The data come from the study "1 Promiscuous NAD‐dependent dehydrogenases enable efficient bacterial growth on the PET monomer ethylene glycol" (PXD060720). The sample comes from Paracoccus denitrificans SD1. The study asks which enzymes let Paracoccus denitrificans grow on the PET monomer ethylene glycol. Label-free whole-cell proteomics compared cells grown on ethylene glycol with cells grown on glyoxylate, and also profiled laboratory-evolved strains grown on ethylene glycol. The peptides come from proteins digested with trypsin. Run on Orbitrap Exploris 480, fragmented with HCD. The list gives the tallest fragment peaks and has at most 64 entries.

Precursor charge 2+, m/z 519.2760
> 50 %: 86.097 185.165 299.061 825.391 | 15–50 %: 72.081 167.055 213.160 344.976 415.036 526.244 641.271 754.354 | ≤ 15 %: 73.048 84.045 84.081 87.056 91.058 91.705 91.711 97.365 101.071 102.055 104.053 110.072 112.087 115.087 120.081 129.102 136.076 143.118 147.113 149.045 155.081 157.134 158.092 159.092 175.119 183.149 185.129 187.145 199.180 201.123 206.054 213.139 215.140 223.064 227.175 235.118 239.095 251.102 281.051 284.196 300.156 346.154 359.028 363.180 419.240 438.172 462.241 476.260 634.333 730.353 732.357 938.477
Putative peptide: VIALDYGMR 99%
Mods: none
Elemental formula: C46H76N12O13S
Calculated monoisotopic mass: 1036.5376 Da
Precursor error: -0.1 ppm
Explained intensity: 61%
Bonds covered: 7 of 8
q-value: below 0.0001
Neutral mass: 1036.537 Da
Annotated peaks: y(1)+ = 175.12 | y(3)+ = 363.18 | y(4)+ = 526.24 | y(5)+ = 641.27 | y(6)+ = 754.35 | y(7)+ = 825.39 | y(8)+ = 938.48 | b(2)+ = 213.16 | b(3)+ = 284.20 | y(1)-NH3+ = 158.09 | y(3)-NH3+ = 346.15 | a(2)+ = 185.17 | internal IA-CO = 157.13 | internal IA = 185.13 | internal ALD = 300.16 | immonium V = 72.08 | immonium L/I = 86.10 | immonium M = 104.05 | immonium R-NH3 = 112.09 | immonium Y = 136.08